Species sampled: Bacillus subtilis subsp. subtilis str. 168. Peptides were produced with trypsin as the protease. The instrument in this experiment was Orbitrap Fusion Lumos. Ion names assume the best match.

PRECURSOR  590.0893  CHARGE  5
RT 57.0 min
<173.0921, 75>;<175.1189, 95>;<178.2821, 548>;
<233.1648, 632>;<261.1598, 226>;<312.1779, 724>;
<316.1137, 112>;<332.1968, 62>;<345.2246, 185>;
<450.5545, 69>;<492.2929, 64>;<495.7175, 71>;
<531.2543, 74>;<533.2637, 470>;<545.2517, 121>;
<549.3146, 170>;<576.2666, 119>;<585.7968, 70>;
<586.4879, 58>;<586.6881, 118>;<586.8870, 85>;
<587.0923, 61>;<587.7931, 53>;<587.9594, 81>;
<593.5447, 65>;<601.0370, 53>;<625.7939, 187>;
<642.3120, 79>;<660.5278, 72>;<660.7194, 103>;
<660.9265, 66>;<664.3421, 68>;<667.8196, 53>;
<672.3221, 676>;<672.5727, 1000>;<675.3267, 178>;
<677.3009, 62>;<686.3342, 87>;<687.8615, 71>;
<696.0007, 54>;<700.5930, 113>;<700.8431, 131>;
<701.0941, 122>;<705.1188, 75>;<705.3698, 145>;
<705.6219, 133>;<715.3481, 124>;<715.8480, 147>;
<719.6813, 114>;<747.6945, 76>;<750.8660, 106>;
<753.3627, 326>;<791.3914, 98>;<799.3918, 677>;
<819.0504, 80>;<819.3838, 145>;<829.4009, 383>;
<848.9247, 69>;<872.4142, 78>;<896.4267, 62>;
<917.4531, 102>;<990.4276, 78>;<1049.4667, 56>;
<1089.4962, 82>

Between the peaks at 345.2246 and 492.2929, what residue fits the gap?
Difference 147.0683, in line with phenylalanine (F) (residue mass 147.0684).

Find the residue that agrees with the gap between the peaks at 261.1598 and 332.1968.
The spacing of 71.0370 matches alanine (A), whose residue mass is 71.0371.

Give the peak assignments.
175.1189 y1 +R, 345.2246 y3 +AV, 492.2929 y4 +F, 549.3146 y5 +G, 664.3421 y6 +D, 715.3481 y12^2, 750.8660 y13^2 +A, 799.3918 y14^2 +P, 533.2637 y14^3, 848.9247 y15^2 +V, 917.4531 y16^2 +H, 696.0007 y18^3 +DH, 719.6813 y19^3 +A, 753.3627 y20^3 +T, 829.4009 y22^3 +DI, 872.4142 y23^3 +E, 261.1598 b2 +FL, 332.1968 b3 +A, 576.2666 b5 +ED, 625.7939 b11^2, 675.3267 b12^2 +V, 450.5545 b12^3, 819.0504 b22^3, 233.1648 a2, 586.4879 parent-18^5, 586.6881 parent-17^5, 173.0921 int(TA), 316.1137 int(AED), 586.8870 parent-17^5 M+1, 587.0923 parent-17^5 M+2, 715.8480 y12^2 M+1, 819.3838 b22^3 M+1

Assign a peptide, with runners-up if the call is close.
FLAEDITADHHVPAFDRSPYDGFAVR
Confidence: 0.99

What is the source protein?
Molybdopterin molybdenumtransferase (moeA, O31703), residues 38 to 63.

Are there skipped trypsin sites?
No cut occurred after R17, so the count is 1.

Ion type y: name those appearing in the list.
y1, y3, y4, y5, y6, y12, y13, y14, y15, y16, y18, y19, y20, y22 and y23.

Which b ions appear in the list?
b2, b3, b5, b11, b12 and b22.